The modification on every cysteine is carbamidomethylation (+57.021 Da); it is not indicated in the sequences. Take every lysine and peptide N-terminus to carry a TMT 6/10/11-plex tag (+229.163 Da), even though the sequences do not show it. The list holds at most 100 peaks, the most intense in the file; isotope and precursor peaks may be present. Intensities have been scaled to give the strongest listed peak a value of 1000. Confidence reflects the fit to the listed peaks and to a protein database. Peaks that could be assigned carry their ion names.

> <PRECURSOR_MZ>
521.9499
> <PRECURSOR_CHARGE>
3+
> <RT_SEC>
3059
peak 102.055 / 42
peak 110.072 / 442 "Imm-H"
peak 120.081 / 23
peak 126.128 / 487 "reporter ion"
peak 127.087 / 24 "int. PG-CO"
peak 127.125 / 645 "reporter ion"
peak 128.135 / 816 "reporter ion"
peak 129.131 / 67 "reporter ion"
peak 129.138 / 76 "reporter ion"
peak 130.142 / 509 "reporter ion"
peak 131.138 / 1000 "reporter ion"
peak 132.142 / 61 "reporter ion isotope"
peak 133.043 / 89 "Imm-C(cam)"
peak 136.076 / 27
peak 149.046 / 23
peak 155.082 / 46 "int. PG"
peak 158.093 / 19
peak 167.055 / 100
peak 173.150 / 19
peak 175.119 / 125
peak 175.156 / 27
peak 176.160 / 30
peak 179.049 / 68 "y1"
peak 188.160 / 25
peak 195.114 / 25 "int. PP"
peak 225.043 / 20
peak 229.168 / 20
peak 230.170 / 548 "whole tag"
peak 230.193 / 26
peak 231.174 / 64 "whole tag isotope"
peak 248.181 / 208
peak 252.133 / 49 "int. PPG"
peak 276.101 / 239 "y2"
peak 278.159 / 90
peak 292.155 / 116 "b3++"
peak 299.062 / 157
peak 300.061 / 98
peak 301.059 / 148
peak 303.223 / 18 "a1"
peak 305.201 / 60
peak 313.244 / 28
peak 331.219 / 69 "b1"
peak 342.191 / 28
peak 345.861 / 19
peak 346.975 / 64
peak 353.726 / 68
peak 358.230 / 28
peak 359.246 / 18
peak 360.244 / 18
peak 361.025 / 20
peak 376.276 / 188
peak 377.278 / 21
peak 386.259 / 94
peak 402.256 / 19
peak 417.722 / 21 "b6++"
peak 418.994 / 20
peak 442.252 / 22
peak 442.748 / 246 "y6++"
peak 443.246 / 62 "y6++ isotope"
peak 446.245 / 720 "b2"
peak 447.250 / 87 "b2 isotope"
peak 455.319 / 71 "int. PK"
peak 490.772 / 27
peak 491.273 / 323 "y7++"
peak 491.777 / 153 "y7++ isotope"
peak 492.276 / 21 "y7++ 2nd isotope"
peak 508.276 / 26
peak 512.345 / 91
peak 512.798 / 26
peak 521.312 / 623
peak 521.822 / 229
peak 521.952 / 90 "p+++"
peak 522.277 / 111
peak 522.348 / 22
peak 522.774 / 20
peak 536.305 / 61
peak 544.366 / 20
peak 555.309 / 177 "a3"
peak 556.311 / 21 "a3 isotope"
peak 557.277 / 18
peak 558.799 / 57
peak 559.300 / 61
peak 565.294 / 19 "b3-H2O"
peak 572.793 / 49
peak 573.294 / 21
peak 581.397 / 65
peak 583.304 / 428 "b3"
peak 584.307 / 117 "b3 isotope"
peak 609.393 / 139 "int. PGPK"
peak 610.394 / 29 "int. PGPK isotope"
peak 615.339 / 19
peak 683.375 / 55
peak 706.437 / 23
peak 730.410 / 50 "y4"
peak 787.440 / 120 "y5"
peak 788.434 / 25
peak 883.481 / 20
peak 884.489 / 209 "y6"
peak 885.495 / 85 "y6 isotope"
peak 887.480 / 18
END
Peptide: TDHPPGPKPC, probability 0.99
Formula: C63[13C]8H112N16[15N]2O19S | Share of listed intensity explained: 70% | Backbone bonds with an ion: 8 of 9 | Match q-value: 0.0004 | Observed mass: 1562.828 Da | Specificity: one end was not made by the enzyme | Order not shown by the fragments: P7-K8

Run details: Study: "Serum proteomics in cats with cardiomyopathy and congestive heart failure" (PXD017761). The sample derives from Felis catus. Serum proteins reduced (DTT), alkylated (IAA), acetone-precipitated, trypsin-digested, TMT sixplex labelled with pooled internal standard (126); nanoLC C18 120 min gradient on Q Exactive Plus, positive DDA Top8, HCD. Digestion: trypsin.